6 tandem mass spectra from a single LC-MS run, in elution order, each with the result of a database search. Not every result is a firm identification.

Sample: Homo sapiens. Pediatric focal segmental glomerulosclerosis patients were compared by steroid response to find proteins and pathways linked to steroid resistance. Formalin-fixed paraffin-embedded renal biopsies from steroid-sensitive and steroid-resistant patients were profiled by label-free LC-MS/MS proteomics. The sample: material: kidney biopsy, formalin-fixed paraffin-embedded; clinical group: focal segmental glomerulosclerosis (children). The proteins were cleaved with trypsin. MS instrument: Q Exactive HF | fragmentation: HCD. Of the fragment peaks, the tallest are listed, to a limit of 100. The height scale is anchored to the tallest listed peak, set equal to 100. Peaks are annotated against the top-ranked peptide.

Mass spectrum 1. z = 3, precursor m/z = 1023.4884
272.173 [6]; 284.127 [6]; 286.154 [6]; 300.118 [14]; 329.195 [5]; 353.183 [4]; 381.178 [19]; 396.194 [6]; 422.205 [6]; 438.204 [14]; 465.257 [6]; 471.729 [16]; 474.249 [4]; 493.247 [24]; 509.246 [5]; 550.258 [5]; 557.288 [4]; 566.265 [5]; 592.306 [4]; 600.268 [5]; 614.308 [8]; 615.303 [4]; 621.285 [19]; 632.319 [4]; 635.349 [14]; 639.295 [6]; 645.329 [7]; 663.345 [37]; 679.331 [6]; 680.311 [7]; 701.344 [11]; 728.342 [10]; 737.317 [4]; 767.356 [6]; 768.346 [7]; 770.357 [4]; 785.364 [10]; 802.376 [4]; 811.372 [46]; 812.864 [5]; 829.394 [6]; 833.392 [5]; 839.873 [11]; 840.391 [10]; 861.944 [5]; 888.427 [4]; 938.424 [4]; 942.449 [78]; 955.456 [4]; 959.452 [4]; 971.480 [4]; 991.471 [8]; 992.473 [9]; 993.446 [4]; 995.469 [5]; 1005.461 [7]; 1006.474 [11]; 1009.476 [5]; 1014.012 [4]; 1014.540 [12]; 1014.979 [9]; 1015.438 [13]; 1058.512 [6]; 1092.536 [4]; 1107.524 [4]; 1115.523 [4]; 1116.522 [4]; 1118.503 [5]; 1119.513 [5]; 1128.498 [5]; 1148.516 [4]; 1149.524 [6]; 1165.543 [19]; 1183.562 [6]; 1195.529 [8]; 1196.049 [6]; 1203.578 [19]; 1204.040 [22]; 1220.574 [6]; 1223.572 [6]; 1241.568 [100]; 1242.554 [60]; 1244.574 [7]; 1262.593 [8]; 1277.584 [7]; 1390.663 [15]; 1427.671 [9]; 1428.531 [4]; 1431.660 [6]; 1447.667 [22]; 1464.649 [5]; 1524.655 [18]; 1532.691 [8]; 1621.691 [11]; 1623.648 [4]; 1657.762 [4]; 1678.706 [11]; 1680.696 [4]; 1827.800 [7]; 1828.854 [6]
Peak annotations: 272.173 = y2 | 329.195 = y3 | 557.288 = y5 | 614.308 = y6 | 701.344 = y7 | 829.394 = y9 | 942.449 = y10 | 471.729 = y10(2+) | 1128.498 = y12 | 1241.568 = y13 | 621.285 = y13(2+) | 1524.655 = y16 | 811.372 = y17(2+) | 839.873 = y18(2+) | 1118.503 = y23(2+) | 592.306 = b7 | 663.345 = b8 | 1058.512 = b12 | 1262.593 = b14 | 1390.663 = b15 | 1223.572 = y13-H2O | 802.376 = y17-H2O(2+) | 645.329 = b8-H2O | 635.349 = a8 | 300.118 = internal GEP(ox) | 381.178 = internal PPGE | 422.205 = internal P(ox)GPPG
Candidates:
1. GLP(ox)GPPGAP(ox)GPQGFQGPPGEP(ox)GEP(ox)GASGPMGPR 70%
Observed mass: 3067.443 Da

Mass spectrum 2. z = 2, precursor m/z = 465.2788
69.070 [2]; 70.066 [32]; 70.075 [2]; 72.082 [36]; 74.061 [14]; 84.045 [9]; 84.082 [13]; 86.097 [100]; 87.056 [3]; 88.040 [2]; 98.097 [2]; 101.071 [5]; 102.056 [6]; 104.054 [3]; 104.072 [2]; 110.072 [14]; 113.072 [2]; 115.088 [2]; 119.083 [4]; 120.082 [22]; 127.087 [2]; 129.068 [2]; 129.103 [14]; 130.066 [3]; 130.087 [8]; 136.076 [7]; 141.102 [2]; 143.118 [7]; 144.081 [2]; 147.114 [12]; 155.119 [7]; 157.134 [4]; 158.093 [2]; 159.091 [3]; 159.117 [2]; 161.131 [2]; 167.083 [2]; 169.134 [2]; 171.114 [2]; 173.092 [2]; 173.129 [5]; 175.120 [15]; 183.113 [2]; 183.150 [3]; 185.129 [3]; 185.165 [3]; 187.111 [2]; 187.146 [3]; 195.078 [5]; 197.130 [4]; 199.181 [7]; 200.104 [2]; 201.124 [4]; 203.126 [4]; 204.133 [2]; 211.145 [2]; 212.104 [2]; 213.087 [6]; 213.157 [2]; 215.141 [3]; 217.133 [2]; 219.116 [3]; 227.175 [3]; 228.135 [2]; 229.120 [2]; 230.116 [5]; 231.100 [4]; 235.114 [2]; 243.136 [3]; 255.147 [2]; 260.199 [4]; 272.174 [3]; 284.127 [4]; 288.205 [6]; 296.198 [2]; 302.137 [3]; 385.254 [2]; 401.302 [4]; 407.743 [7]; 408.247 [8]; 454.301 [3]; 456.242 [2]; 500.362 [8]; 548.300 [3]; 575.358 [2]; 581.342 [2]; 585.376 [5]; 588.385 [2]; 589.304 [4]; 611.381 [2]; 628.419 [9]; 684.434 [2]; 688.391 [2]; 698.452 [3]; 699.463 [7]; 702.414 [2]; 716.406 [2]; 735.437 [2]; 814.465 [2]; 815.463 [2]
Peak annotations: 175.120 = y1 | 288.205 = y2 | 500.362 = y4 | 628.419 = y5 | 699.463 = y6 | 231.100 = b2 | 302.137 = b3 | 158.093 = y1-NH3 | 213.087 = b2-H2O | 284.127 = b3-H2O | 102.056 = a1 | 72.082 = immonium V | 74.061 = immonium T | 84.045 = immonium Q-NH3 | 86.097 = immonium L/I | 101.071 = immonium Q
Candidates:
1. (fo)-TTAQVLIR 55%
Observed mass: 928.543 Da

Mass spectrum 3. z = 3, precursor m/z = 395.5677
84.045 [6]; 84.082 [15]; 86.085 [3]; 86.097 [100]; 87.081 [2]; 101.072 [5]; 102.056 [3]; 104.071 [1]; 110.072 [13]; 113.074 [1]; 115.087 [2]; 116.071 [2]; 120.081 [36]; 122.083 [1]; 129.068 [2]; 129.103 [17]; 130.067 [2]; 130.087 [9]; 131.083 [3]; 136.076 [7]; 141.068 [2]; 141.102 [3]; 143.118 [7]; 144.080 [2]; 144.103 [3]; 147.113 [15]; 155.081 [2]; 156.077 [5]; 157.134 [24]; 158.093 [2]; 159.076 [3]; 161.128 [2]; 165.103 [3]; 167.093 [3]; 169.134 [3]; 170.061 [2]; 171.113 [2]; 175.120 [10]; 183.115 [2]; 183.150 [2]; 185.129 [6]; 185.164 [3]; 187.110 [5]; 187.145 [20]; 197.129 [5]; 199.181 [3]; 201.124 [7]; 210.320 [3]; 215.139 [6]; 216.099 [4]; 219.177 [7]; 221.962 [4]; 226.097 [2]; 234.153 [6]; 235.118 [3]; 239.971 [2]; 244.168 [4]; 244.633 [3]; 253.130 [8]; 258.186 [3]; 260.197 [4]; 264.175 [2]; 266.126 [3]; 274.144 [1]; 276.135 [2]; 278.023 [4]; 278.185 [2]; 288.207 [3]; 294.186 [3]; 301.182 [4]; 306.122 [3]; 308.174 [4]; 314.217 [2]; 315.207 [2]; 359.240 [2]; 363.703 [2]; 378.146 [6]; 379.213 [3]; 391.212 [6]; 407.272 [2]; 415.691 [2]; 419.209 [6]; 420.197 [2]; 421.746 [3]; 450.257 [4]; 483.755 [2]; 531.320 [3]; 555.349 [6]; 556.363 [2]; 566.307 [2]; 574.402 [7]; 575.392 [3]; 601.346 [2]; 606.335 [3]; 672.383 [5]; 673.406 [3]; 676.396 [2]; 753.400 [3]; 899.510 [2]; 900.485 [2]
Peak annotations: 147.113 = y1 | 294.186 = y2 | 407.272 = y3 | 601.346 = y4 | 301.182 = y4(2+) | 672.383 = y5 | 421.746 = y7(2+) | 899.510 = y8 | 450.257 = y8(2+) | 185.129 = b2 | 129.103 = y1-H2O | 130.087 = y1-NH3 | 157.134 = a2 | 258.186 = a3 | 141.068 = internal TG-H2O | 143.118 = internal GI-CO | 159.076 = internal TG | 171.113 = internal GI | 187.145 = internal LT-CO | 197.129 = internal LT-H2O | 215.139 = internal LT | 216.099 = internal TGG | 266.126 = internal AH(cam) | 308.174 = internal H(cam)L | 84.082 = immonium K-NH3 | 86.097 = immonium L/I | 110.072 = immonium H | 120.081 = immonium F
Candidates:
1. ALTGGIAH(cam)LFK 75%
Observed mass: 1183.681 Da

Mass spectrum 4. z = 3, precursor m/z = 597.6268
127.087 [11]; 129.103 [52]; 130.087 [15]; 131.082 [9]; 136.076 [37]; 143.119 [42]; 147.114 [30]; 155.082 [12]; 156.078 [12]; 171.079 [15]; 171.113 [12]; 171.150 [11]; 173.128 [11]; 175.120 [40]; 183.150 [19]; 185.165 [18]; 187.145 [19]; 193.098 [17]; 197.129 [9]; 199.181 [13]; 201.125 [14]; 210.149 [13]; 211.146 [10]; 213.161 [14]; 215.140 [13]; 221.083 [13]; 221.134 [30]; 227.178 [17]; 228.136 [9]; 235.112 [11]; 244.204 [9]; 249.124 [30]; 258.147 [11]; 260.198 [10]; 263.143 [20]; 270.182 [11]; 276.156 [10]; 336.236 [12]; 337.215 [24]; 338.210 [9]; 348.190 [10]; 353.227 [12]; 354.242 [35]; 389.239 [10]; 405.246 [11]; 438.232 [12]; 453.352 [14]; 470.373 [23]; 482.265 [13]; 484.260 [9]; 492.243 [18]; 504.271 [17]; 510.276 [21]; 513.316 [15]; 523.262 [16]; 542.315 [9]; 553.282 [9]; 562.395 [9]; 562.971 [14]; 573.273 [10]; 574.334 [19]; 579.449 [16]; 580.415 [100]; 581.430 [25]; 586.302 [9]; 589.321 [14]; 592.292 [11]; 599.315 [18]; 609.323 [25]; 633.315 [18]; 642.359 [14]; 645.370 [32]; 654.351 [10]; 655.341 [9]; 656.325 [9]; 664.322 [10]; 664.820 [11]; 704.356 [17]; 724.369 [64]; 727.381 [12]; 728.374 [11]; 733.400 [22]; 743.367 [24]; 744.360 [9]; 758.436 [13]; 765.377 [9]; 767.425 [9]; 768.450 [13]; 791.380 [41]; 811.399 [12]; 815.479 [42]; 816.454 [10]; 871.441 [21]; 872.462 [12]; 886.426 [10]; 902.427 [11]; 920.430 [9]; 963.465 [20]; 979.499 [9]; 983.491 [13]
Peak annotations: 147.114 = y1 | 276.156 = y2 | 389.239 = y3 | 504.271 = y4 | 633.315 = y5 | 704.356 = y6 | 791.380 = y7 | 920.430 = y8 | 510.276 = b4 | 724.369 = b6 | 871.441 = b7 | 129.103 = y1-H2O | 130.087 = y1-NH3 | 258.147 = y2-H2O | 902.427 = y8-H2O | 136.076 = immonium Y
Candidates:
1. K(me)FGYVDFESAEDLEK 90%
Modified residues: methylation on K1
Matched intensity: 22%
Observed mass: 1789.859 Da

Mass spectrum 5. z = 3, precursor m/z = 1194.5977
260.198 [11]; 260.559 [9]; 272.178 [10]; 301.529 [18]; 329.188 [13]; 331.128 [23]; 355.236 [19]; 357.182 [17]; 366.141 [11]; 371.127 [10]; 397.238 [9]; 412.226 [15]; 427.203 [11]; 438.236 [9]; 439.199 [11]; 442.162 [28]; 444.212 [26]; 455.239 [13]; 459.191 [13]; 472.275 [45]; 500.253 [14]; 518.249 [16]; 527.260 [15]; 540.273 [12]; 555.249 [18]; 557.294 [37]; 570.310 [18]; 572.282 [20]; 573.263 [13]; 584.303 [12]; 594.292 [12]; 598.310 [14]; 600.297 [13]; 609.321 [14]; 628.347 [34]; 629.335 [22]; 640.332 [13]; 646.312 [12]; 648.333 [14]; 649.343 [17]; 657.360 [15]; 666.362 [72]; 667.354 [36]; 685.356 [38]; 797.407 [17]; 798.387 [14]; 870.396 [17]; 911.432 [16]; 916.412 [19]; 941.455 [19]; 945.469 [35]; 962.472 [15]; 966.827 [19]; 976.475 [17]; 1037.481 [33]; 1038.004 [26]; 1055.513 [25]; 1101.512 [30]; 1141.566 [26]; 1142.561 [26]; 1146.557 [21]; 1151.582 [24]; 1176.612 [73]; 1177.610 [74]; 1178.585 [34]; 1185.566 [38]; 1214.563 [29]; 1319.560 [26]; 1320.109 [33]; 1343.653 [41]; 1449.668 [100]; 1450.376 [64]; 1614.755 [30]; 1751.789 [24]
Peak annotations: 260.198 = y2 | 472.275 = y4 | 666.362 = y5 | 1614.755 = y13 | 1751.789 = y14 | 1037.481 = y17(2+) | 355.236 = b3 | 557.294 = b5 | 685.356 = b7 | 1055.513 = b11 | 648.333 = y5-H2O | 649.343 = y5-NH3 | 1141.566 = y19-H2O(2+) | 540.273 = b5-NH3 | 667.354 = b7-H2O | 1449.668 = b27-H2O(2+) | 657.360 = a7 | 331.128 = internal QDS | 444.212 = internal LQDS
Candidates:
1. LLQDSGAPDGTLNIIHGQHEAVNFIC(cam)DH(cam)PDIK 40%
Observed mass: 3580.771 Da

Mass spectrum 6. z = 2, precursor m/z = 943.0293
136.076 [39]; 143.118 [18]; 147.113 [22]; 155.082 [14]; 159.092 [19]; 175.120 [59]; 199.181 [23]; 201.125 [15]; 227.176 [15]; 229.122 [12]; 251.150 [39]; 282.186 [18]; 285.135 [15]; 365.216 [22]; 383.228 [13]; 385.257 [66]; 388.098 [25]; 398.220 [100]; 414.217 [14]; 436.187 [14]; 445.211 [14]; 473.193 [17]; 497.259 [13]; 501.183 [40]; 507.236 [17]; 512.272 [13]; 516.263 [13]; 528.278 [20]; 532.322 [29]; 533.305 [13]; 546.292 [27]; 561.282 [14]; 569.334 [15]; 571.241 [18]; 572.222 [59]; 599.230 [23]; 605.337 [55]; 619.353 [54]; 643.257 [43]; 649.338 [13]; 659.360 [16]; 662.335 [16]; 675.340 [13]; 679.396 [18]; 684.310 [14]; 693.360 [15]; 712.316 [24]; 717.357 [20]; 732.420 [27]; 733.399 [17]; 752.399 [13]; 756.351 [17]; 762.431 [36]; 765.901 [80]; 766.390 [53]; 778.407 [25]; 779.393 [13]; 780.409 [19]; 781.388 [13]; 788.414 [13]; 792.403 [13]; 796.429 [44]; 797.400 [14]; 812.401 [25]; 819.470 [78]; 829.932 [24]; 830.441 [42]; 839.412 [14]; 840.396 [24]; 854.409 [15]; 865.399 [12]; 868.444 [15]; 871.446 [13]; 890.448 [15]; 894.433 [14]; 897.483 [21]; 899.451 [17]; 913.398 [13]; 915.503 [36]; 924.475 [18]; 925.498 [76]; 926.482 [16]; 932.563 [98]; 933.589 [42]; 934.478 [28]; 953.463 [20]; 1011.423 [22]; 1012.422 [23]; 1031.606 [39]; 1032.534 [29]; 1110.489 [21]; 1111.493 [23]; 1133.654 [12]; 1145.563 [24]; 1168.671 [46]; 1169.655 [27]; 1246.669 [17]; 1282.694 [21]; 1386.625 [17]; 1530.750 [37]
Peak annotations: 175.120 = y1 | 385.257 = y3 | 532.322 = y4 | 619.353 = y5 | 819.470 = y7 | 932.563 = y8 | 1031.606 = y9 | 1168.671 = y10 | 1530.750 = y13 | 765.901 = y13(2+) | 829.932 = y14(2+) | 227.176 = b2 | 717.357 = b6 | 854.409 = b7 | 199.181 = a2 | 830.441 = y14(2+) isotope
Candidates:
1. IIKPC(triox)NHVLSLSFPIR 85%
Modified residues: trioxidation on C5
Matched intensity: 27%
Observed mass: 1884.044 Da